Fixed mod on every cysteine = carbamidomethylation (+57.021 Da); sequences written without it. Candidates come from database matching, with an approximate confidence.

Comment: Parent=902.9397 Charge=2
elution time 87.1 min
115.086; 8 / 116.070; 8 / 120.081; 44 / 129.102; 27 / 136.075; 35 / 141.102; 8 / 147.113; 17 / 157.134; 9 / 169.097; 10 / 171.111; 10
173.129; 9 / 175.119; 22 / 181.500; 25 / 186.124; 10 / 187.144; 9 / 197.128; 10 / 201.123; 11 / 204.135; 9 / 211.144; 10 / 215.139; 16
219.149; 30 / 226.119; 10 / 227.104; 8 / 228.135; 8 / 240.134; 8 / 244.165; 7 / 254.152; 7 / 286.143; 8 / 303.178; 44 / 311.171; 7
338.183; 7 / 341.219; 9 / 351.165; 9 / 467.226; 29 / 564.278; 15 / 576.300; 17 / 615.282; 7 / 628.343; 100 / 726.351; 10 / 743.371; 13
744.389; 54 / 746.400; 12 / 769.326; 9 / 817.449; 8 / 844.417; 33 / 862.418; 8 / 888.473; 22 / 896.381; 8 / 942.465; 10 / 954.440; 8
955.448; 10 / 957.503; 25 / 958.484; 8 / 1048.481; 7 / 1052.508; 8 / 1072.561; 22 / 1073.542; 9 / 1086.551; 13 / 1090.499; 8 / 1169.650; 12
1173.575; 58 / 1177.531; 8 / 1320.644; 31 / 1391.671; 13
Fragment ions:
628.343 → y5
1173.575 → y10
120.081 → immonium F
303.178 → y2
844.417 → y7
1320.644 → y11
467.226 → b5-H2O
957.503 → y8
175.119 → y1
215.139 → a2
743.371 → y6
1086.551 → y9
1391.671 → y12
171.111 → LG internal
211.144 → PI internal
726.351 → y6-NH3
1177.531 → b11
615.282 → b6-NH3
Interpretation: ELGNAFSELTDPIDQR
Reliability: 99%
Other candidates: none
Chemical formula: C77H121N21O29
Mass error: +0.5 ppm
Matched intensity: 46%
Cleavages seen: 10 of 15
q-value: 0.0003
Residues whose order the peaks leave open: E1-N4, P12-D14

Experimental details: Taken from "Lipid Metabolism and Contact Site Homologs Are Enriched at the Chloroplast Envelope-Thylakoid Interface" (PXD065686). Organism of origin: Lathyrus oleraceus. The study asks how lipids move from the chloroplast envelope to the thylakoid membrane, testing for direct membrane contacts. Pea chloroplast membranes were split into inner envelope and thylakoid fractions and then separated on continuous sucrose gradients. Serial gradient fractions were profiled by proteomics to find proteins enriched in an intermediate-density membrane population. The sample: material: chloroplast membrane fraction; extract: sucrose gradient membrane fraction, in-gel tryptic digest. The digesting enzyme was trypsin. The mass spectrometer was Orbitrap Eclipse.